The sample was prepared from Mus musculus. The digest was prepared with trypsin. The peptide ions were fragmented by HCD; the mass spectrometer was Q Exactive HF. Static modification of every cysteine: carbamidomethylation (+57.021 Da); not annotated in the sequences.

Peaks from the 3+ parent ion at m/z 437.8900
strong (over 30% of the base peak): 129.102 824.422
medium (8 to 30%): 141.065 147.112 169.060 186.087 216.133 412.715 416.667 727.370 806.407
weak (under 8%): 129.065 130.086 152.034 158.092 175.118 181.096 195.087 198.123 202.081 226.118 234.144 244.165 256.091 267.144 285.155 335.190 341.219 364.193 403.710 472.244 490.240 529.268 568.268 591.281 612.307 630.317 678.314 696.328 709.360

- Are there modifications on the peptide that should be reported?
  No, none.

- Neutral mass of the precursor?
  1310.648 Da, where the mass equals 3 times (m/z − 1.00728).

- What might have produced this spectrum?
    ANSSKPPTGHTSK: 0.99

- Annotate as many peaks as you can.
  129.102 (y(1)-H2O); 824.422 (y(8)); 412.715 (y(8)++); 727.370 (y(7)); 169.060 (b(2)-NH3); 216.133 (y(2)-H2O); 186.087 (b(2)); 806.407 (y(8)-H2O); 147.112 (y(1)); 630.317 (y(6)); 529.268 (y(5)); 335.190 (y(3)); 130.086 (y(1)-NH3); 403.710 (y(8)-H2O++); 158.092 (a(2)); 490.240 (int PPTGH); 234.144 (y(2)); 612.307 (y(6)-H2O); 709.360 (y(7)-H2O); 195.087 (int GH); 202.081 (int NS); 472.244 (y(4)); 591.281 (int PPTGHT); 256.091 (b(3)-NH3); 568.268 (b(6)-NH3)

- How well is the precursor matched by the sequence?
  Computed m/z 437.8932, giving -7.4 ppm error.

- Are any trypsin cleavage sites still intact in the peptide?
  No missed cleavages.

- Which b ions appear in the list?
  b2.